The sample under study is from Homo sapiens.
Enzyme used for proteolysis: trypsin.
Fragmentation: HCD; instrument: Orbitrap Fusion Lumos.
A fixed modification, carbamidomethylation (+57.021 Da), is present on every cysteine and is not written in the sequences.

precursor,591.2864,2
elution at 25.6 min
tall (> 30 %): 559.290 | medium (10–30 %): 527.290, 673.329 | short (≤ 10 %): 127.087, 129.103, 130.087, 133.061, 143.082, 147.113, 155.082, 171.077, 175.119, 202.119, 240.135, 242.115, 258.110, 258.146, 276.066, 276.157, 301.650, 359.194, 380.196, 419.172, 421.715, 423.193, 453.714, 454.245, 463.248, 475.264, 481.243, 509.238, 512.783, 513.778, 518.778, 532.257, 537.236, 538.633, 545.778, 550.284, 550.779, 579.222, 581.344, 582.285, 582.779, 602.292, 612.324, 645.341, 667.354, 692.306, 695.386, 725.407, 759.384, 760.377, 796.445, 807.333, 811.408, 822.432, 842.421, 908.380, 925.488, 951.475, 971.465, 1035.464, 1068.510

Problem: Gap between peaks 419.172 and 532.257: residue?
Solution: Spacing 113.085 -> leucine or isoleucine (L/I), residue mass 113.084.

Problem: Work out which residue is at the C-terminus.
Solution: Lysine, symbol K.

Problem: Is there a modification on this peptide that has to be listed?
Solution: Yes, list oxidation on M1 and oxidation on M7.

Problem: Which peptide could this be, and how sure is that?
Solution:
1. M[Oxidation]RDILNM[Oxidation]EK - 99%

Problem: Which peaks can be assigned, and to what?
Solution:
ion	m/z
y1-H2O	129.103
y1-NH3	130.087
y1	147.113
y2-H2O	258.146
y2	276.157
y3-CH4SO	359.194
b6^2+	380.196
b3	419.172
y3	423.193
b7^2+	453.714
b4	532.257
y4	537.236
parent-CH4SO^2+	559.290
b5-CH4SO	581.344
parent-H2O^2+	582.285
parent-NH3^2+	582.779
b5	645.341
b6-CH4SO	695.386
b6	759.384
b7-CH4SO	842.421
b8-CH4SO	971.465
b8	1035.464

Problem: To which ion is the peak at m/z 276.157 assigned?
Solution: The m/z 276.157 peak is y2, meaning the last 2 residues (EK), charge 1+.

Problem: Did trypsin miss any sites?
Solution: Missed after R2; count 1.

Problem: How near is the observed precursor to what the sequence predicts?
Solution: The calculated value is m/z 591.2863, and the resulting error is +0.2 ppm.

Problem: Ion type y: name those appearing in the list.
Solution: y1, y2, y3 and y4.